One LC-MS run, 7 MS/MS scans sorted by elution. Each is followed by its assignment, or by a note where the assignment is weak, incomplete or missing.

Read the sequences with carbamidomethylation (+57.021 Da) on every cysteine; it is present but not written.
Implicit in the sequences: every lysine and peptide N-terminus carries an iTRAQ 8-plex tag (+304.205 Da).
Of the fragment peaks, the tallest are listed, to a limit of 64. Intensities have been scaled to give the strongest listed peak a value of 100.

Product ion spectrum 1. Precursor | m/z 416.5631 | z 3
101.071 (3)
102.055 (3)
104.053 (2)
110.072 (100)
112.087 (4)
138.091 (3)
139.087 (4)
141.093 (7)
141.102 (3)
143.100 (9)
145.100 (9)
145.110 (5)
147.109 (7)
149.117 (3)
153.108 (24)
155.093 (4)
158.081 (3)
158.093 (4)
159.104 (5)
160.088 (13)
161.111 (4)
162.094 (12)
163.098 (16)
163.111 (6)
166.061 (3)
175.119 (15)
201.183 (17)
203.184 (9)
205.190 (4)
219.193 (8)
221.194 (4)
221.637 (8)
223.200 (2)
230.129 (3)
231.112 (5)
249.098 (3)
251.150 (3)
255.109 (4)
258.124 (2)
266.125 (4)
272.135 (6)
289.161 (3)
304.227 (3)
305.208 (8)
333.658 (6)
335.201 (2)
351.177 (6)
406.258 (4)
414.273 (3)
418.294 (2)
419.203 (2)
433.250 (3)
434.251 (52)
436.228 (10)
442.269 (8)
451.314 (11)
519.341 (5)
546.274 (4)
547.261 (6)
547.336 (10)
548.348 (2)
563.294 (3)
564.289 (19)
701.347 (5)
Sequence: EIHQFNR [high]
Fragment annotation:
101.071 (3) "imm(Q)"
102.055 (3) "imm(E)"
104.053 (2) "?"
110.072 (100) "imm(H)"
112.087 (4) "imm(R-NH3)"
138.091 (3) "?"
139.087 (4) "?"
141.093 (7) "?"
141.102 (3) "?"
143.100 (9) "?"
145.100 (9) "?"
145.110 (5) "?"
147.109 (7) "?"
149.117 (3) "?"
153.108 (24) "?"
155.093 (4) "?"
158.081 (3) "?"
158.093 (4) "y1-NH3"
159.104 (5) "?"
160.088 (13) "?"
161.111 (4) "?"
162.094 (12) "?"
163.098 (16) "?"
163.111 (6) "?"
166.061 (3) "?"
175.119 (15) "y1"
201.183 (17) "?"
203.184 (9) "?"
205.190 (4) "?"
219.193 (8) "?"
221.194 (4) "?"
221.637 (8) "?"
223.200 (2) "?"
230.129 (3) "?"
231.112 (5) "?"
249.098 (3) "?"
251.150 (3) "IH internal"
255.109 (4) "?"
258.124 (2) "?"
266.125 (4) "HQ internal"
272.135 (6) "y2-NH3"
289.161 (3) "y2"
304.227 (3) "?"
305.208 (8) "?"
333.658 (6) "?"
335.201 (2) "?"
351.177 (6) "y5 2+"
406.258 (4) "a1"
414.273 (3) "?"
418.294 (2) "?"
419.203 (2) "y3-NH3"
433.250 (3) "?"
434.251 (52) "b1"
436.228 (10) "y3"
442.269 (8) "?"
451.314 (11) "?"
519.341 (5) "a2"
546.274 (4) "y4-H2O"
547.261 (6) "y4-NH3"
547.336 (10) "b2"
548.348 (2) "?"
563.294 (3) "?"
564.289 (19) "y4"
701.347 (5) "y5"

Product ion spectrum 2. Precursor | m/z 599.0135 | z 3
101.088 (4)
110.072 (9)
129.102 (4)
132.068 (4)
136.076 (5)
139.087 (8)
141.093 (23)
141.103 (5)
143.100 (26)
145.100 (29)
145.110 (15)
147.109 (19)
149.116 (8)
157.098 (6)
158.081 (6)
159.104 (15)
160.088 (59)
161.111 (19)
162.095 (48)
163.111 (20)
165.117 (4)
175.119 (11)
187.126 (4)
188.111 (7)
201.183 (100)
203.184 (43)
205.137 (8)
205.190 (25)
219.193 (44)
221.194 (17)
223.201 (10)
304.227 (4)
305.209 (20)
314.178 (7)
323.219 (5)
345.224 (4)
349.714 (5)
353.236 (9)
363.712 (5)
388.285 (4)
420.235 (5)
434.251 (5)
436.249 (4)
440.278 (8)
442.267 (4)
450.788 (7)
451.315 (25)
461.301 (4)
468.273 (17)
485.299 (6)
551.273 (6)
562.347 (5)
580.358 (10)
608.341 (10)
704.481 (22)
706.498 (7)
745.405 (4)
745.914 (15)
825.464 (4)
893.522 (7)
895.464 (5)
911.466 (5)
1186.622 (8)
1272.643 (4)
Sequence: YKAEDEK [fairly high]
Fragment annotation:
101.088 (4) "?"
110.072 (9) "?"
129.102 (4) "?"
132.068 (4) "?"
136.076 (5) "imm(Y)"
139.087 (8) "?"
141.093 (23) "?"
141.103 (5) "?"
143.100 (26) "?"
145.100 (29) "?"
145.110 (15) "?"
147.109 (19) "?"
149.116 (8) "?"
157.098 (6) "?"
158.081 (6) "?"
159.104 (15) "?"
160.088 (59) "?"
161.111 (19) "?"
162.095 (48) "?"
163.111 (20) "?"
165.117 (4) "?"
175.119 (11) "?"
187.126 (4) "?"
188.111 (7) "?"
201.183 (100) "?"
203.184 (43) "?"
205.137 (8) "?"
205.190 (25) "?"
219.193 (44) "?"
221.194 (17) "?"
223.201 (10) "?"
304.227 (4) "?"
305.209 (20) "intact tag"
314.178 (7) "?"
323.219 (5) "?"
345.224 (4) "?"
349.714 (5) "?"
353.236 (9) "?"
363.712 (5) "?"
388.285 (4) "?"
420.235 (5) "?"
434.251 (5) "?"
436.249 (4) "?"
440.278 (8) "a1"
442.267 (4) "?"
450.788 (7) "b2 2+"
451.315 (25) "y1"
461.301 (4) "?"
468.273 (17) "b1"
485.299 (6) "?"
551.273 (6) "?"
562.347 (5) "y2-H2O"
580.358 (10) "y2"
608.341 (10) "b5 2+"
704.481 (22) "?"
706.498 (7) "?"
745.405 (4) "?"
745.914 (15) "?"
825.464 (4) "?"
893.522 (7) "?"
895.464 (5) "y5"
911.466 (5) "?"
1186.622 (8) "?"
1272.643 (4) "?"

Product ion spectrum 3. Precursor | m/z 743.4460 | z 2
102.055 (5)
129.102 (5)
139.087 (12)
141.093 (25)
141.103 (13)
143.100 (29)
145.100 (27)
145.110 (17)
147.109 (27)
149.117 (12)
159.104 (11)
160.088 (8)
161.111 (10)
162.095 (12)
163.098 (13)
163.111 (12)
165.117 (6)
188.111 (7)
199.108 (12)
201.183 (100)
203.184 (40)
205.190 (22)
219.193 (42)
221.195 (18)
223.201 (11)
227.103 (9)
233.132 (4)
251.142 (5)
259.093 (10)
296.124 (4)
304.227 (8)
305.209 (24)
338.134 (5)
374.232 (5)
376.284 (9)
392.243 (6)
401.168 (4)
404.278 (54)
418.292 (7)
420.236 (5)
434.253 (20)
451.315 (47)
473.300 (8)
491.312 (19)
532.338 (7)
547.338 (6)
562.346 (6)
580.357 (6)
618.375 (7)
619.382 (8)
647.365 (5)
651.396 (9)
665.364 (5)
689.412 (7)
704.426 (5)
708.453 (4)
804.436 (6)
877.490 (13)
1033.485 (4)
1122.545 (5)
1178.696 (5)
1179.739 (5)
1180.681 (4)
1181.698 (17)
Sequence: VQTAVTMK [fairly high]
Fragment annotation:
102.055 (5) "?"
129.102 (5) "?"
139.087 (12) "?"
141.093 (25) "?"
141.103 (13) "?"
143.100 (29) "?"
145.100 (27) "?"
145.110 (17) "?"
147.109 (27) "?"
149.117 (12) "?"
159.104 (11) "?"
160.088 (8) "?"
161.111 (10) "?"
162.095 (12) "?"
163.098 (13) "?"
163.111 (12) "?"
165.117 (6) "?"
188.111 (7) "?"
199.108 (12) "?"
201.183 (100) "?"
203.184 (40) "?"
205.190 (22) "?"
219.193 (42) "?"
221.195 (18) "?"
223.201 (11) "?"
227.103 (9) "?"
233.132 (4) "?"
251.142 (5) "?"
259.093 (10) "?"
296.124 (4) "?"
304.227 (8) "?"
305.209 (24) "?"
338.134 (5) "?"
374.232 (5) "?"
376.284 (9) "a1"
392.243 (6) "?"
401.168 (4) "?"
404.278 (54) "b1"
418.292 (7) "?"
420.236 (5) "?"
434.253 (20) "?"
451.315 (47) "y1"
473.300 (8) "?"
491.312 (19) "?"
532.338 (7) "b2"
547.338 (6) "?"
562.346 (6) "?"
580.357 (6) "?"
618.375 (7) "?"
619.382 (8) "?"
647.365 (5) "?"
651.396 (9) "?"
665.364 (5) "?"
689.412 (7) "?"
704.426 (5) "b4"
708.453 (4) "?"
804.436 (6) "?"
877.490 (13) "?"
1033.485 (4) "?"
1122.545 (5) "?"
1178.696 (5) "?"
1179.739 (5) "?"
1180.681 (4) "?"
1181.698 (17) "?"

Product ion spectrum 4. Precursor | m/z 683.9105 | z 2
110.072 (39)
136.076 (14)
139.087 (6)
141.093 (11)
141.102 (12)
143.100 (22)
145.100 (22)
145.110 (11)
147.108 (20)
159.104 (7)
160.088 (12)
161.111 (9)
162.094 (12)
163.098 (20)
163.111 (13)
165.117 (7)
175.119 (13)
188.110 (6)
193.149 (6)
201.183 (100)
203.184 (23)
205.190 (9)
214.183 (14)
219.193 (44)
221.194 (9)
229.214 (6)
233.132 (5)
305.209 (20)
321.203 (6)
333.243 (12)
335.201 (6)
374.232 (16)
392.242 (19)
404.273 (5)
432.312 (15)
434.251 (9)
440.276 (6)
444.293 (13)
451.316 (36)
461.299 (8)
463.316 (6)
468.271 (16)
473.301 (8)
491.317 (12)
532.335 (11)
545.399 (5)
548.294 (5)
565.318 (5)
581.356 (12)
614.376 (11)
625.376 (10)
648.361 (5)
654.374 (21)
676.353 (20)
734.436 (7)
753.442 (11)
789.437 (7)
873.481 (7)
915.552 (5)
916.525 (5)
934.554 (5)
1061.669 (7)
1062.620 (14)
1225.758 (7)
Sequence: GACLLPK [very low]; or RSRPSFRR at M+1 [very low]
More than one sequence is compatible with the scan.
Fragment annotation for the leading candidate:
110.072 (39) "?"
136.076 (14) "?"
139.087 (6) "?"
141.093 (11) "?"
141.102 (12) "?"
143.100 (22) "?"
145.100 (22) "?"
145.110 (11) "?"
147.108 (20) "?"
159.104 (7) "?"
160.088 (12) "?"
161.111 (9) "?"
162.094 (12) "?"
163.098 (20) "?"
163.111 (13) "?"
165.117 (7) "?"
175.119 (13) "?"
188.110 (6) "?"
193.149 (6) "?"
201.183 (100) "?"
203.184 (23) "?"
205.190 (9) "?"
214.183 (14) "?"
219.193 (44) "?"
221.194 (9) "?"
229.214 (6) "?"
233.132 (5) "?"
305.209 (20) "?"
321.203 (6) "?"
333.243 (12) "?"
335.201 (6) "?"
374.232 (16) "?"
392.242 (19) "?"
404.273 (5) "?"
432.312 (15) "?"
434.251 (9) "?"
440.276 (6) "?"
444.293 (13) "?"
451.316 (36) "y1"
461.299 (8) "?"
463.316 (6) "?"
468.271 (16) "?"
473.301 (8) "?"
491.317 (12) "?"
532.335 (11) "?"
545.399 (5) "?"
548.294 (5) "?"
565.318 (5) "?"
581.356 (12) "?"
614.376 (11) "?"
625.376 (10) "?"
648.361 (5) "?"
654.374 (21) "?"
676.353 (20) "?"
734.436 (7) "?"
753.442 (11) "?"
789.437 (7) "?"
873.481 (7) "?"
915.552 (5) "?"
916.525 (5) "b6"
934.554 (5) "y5"
1061.669 (7) "?"
1062.620 (14) "?"
1225.758 (7) "?"

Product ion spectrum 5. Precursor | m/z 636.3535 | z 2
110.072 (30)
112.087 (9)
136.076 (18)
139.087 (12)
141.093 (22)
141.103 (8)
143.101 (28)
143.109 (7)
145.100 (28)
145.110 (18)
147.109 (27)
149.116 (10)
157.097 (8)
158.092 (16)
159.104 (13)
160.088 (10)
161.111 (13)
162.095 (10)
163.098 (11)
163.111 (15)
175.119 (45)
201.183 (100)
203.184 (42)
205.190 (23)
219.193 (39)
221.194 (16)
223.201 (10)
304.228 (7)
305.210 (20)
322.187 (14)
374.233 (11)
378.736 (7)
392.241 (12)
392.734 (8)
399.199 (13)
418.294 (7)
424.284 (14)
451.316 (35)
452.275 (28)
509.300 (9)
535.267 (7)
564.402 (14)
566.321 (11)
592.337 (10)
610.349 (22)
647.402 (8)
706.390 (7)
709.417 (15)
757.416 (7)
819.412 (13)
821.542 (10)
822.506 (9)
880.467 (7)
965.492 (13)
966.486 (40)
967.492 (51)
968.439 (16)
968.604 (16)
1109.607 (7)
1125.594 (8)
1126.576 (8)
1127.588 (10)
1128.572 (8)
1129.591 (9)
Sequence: SFAFVGPSR [fairly high]
Fragment annotation:
110.072 (30) "?"
112.087 (9) "imm(R-NH3)"
136.076 (18) "?"
139.087 (12) "?"
141.093 (22) "?"
141.103 (8) "?"
143.101 (28) "?"
143.109 (7) "?"
145.100 (28) "?"
145.110 (18) "?"
147.109 (27) "?"
149.116 (10) "?"
157.097 (8) "?"
158.092 (16) "y1-NH3"
159.104 (13) "?"
160.088 (10) "?"
161.111 (13) "?"
162.095 (10) "?"
163.098 (11) "?"
163.111 (15) "?"
175.119 (45) "y1"
201.183 (100) "?"
203.184 (42) "?"
205.190 (23) "?"
219.193 (39) "?"
221.194 (16) "?"
223.201 (10) "?"
304.228 (7) "?"
305.210 (20) "intact tag"
322.187 (14) "?"
374.233 (11) "?"
378.736 (7) "?"
392.241 (12) "b1"
392.734 (8) "?"
399.199 (13) "y4-NH3"
418.294 (7) "?"
424.284 (14) "?"
451.316 (35) "?"
452.275 (28) "?"
509.300 (9) "?"
535.267 (7) "?"
564.402 (14) "?"
566.321 (11) "?"
592.337 (10) "b3-H2O"
610.349 (22) "b3"
647.402 (8) "?"
706.390 (7) "?"
709.417 (15) "?"
757.416 (7) "b4"
819.412 (13) "?"
821.542 (10) "?"
822.506 (9) "?"
880.467 (7) "y8"
965.492 (13) "?"
966.486 (40) "?"
967.492 (51) "?"
968.439 (16) "?"
968.604 (16) "?"
1109.607 (7) "?"
1125.594 (8) "?"
1126.576 (8) "?"
1127.588 (10) "?"
1128.572 (8) "?"
1129.591 (9) "?"

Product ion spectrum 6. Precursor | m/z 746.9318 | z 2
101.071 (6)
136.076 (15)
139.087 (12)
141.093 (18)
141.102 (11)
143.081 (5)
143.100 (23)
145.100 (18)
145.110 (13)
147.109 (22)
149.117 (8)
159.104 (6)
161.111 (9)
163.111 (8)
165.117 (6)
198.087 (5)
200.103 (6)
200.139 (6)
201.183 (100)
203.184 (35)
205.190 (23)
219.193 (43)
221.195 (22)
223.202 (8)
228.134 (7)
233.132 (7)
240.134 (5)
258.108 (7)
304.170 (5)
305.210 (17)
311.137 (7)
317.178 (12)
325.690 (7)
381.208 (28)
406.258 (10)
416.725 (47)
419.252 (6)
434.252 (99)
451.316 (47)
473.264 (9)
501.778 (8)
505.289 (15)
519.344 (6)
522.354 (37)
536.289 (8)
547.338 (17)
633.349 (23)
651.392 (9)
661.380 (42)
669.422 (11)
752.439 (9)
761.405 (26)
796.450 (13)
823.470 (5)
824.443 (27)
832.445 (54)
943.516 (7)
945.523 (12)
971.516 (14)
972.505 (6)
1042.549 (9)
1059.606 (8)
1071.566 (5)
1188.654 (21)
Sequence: ELNYFAK [high]
Fragment annotation:
101.071 (6) "?"
136.076 (15) "imm(Y)"
139.087 (12) "?"
141.093 (18) "?"
141.102 (11) "?"
143.081 (5) "?"
143.100 (23) "?"
145.100 (18) "?"
145.110 (13) "?"
147.109 (22) "?"
149.117 (8) "?"
159.104 (6) "?"
161.111 (9) "?"
163.111 (8) "?"
165.117 (6) "?"
198.087 (5) "?"
200.103 (6) "?"
200.139 (6) "?"
201.183 (100) "?"
203.184 (35) "?"
205.190 (23) "?"
219.193 (43) "?"
221.195 (22) "?"
223.202 (8) "?"
228.134 (7) "?"
233.132 (7) "?"
240.134 (5) "?"
258.108 (7) "?"
304.170 (5) "?"
305.210 (17) "intact tag"
311.137 (7) "?"
317.178 (12) "?"
325.690 (7) "?"
381.208 (28) "?"
406.258 (10) "a1"
416.725 (47) "?"
419.252 (6) "?"
434.252 (99) "b1"
451.316 (47) "y1"
473.264 (9) "?"
501.778 (8) "?"
505.289 (15) "?"
519.344 (6) "a2"
522.354 (37) "y2"
536.289 (8) "?"
547.338 (17) "b2"
633.349 (23) "?"
651.392 (9) "?"
661.380 (42) "b3"
669.422 (11) "y3"
752.439 (9) "?"
761.405 (26) "?"
796.450 (13) "a4"
823.470 (5) "?"
824.443 (27) "b4"
832.445 (54) "?"
943.516 (7) "a5"
945.523 (12) "?"
971.516 (14) "b5"
972.505 (6) "?"
1042.549 (9) "b6"
1059.606 (8) "y6"
1071.566 (5) "?"
1188.654 (21) "?"

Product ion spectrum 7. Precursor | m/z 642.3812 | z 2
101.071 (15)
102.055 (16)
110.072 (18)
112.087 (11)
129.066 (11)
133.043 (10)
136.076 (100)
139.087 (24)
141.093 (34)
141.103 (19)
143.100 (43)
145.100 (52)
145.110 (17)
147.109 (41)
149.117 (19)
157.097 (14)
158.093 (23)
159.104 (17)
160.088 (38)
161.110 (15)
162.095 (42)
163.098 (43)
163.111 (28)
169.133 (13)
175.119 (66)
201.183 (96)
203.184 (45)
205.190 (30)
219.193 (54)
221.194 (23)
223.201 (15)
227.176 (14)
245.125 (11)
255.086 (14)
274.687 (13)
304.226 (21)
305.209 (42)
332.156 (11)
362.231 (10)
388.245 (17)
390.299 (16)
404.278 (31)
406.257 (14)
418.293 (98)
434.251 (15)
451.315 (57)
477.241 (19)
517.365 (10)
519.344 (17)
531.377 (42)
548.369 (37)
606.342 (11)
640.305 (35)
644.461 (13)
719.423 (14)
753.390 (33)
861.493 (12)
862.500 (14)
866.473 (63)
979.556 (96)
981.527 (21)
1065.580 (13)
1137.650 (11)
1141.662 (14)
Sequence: LLIYGASSR [high]
Fragment annotation:
101.071 (15) "?"
102.055 (16) "?"
110.072 (18) "?"
112.087 (11) "imm(R-NH3)"
129.066 (11) "?"
133.043 (10) "?"
136.076 (100) "imm(Y)"
139.087 (24) "?"
141.093 (34) "?"
141.103 (19) "?"
143.100 (43) "?"
145.100 (52) "?"
145.110 (17) "?"
147.109 (41) "?"
149.117 (19) "?"
157.097 (14) "?"
158.093 (23) "y1-NH3"
159.104 (17) "?"
160.088 (38) "?"
161.110 (15) "?"
162.095 (42) "?"
163.098 (43) "?"
163.111 (28) "?"
169.133 (13) "?"
175.119 (66) "y1"
201.183 (96) "?"
203.184 (45) "?"
205.190 (30) "?"
219.193 (54) "?"
221.194 (23) "?"
223.201 (15) "?"
227.176 (14) "?"
245.125 (11) "y2-NH3"
255.086 (14) "?"
274.687 (13) "?"
304.226 (21) "?"
305.209 (42) "?"
332.156 (11) "y3-NH3"
362.231 (10) "?"
388.245 (17) "?"
390.299 (16) "a1"
404.278 (31) "?"
406.257 (14) "?"
418.293 (98) "b1"
434.251 (15) "?"
451.315 (57) "?"
477.241 (19) "y5"
517.365 (10) "?"
519.344 (17) "?"
531.377 (42) "b2"
548.369 (37) "?"
606.342 (11) "?"
640.305 (35) "y6"
644.461 (13) "b3"
719.423 (14) "?"
753.390 (33) "y7"
861.493 (12) "?"
862.500 (14) "?"
866.473 (63) "y8"
979.556 (96) "?"
981.527 (21) "?"
1065.580 (13) "?"
1137.650 (11) "?"
1141.662 (14) "?"

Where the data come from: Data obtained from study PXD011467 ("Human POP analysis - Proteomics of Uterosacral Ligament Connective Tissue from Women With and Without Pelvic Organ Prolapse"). Taxonomy: Homo sapiens. The sample: material: uterosacral ligament connective tissue. Cleaved with trypsin. Data acquired on Q Exactive.